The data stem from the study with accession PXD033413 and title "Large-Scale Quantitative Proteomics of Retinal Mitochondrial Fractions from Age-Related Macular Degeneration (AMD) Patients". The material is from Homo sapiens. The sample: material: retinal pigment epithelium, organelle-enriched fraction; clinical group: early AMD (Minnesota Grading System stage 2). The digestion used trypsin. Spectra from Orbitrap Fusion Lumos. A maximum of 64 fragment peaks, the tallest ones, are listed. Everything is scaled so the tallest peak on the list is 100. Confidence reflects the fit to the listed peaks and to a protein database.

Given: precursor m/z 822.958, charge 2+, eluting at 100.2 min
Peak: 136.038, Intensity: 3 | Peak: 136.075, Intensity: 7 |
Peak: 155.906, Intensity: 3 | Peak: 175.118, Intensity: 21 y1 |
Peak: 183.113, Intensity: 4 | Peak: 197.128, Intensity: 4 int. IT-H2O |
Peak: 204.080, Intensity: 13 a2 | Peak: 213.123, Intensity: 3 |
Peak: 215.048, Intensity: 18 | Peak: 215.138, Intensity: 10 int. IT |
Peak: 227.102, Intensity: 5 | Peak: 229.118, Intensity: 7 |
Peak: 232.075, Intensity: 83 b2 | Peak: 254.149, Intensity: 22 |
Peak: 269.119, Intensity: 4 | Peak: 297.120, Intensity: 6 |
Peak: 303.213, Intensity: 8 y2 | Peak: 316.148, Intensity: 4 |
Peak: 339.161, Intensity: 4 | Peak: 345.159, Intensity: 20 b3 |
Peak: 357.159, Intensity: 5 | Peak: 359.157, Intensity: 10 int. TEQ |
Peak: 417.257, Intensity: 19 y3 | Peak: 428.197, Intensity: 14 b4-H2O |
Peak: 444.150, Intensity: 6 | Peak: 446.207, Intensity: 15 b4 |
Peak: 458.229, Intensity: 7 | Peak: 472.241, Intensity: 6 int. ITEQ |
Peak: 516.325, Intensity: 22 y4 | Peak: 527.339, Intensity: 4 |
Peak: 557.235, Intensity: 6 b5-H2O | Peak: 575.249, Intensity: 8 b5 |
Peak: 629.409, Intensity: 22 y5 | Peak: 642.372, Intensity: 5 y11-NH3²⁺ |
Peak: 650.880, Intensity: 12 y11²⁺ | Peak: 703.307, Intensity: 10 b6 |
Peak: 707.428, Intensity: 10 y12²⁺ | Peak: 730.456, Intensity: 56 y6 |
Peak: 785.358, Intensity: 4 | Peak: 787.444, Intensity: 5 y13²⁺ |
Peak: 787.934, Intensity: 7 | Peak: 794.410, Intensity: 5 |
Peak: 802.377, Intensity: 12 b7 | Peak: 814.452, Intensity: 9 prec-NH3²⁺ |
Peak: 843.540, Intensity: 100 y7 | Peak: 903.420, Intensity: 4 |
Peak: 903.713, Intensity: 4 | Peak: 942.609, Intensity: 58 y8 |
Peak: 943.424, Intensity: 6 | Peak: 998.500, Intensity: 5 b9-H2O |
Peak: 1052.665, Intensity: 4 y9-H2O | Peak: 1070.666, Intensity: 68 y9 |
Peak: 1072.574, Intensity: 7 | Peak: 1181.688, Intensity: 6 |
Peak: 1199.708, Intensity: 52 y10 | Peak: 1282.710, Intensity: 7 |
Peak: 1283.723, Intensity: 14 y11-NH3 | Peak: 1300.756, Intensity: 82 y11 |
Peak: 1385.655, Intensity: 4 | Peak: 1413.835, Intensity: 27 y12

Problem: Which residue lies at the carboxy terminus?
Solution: It is arginine (R).

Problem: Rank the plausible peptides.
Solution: {"AC[+57.0215]ITEQVLTLVNKR": "confident"}

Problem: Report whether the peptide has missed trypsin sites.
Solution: Number missed: 1, directly after K13.

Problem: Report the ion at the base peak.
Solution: What appears at m/z 843.540 is y7, namely the last 7 residues (LTLVNKR), charge 1+.